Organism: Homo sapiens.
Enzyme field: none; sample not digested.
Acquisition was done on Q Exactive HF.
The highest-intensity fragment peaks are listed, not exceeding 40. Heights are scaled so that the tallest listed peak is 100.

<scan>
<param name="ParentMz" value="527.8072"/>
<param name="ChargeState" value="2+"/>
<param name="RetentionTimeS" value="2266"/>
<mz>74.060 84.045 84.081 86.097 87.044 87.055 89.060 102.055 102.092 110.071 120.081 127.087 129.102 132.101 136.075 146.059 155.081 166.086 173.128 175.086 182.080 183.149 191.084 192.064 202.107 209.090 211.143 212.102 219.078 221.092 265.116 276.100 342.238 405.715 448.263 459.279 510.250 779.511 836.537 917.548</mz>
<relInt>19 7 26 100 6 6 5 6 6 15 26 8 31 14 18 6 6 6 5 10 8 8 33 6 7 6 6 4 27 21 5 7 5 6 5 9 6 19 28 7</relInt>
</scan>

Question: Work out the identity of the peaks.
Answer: y1 +L (132.10); y3 +PL (342.24); y7 (779.51); y8 +G (836.54); b2 +M[Oxidation]A (219.08); b3 +G (276.10); b8(2+) (405.72); b2-CH4SO (155.08); b3-CH4SO (212.10); a2 (191.08); PL-CO internal (183.15); PL internal (211.14); immonium L/I (86.10)

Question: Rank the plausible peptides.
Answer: M[Oxidation]AGPLRAPLL (0.99)

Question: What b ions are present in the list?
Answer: b2, b3 and b8.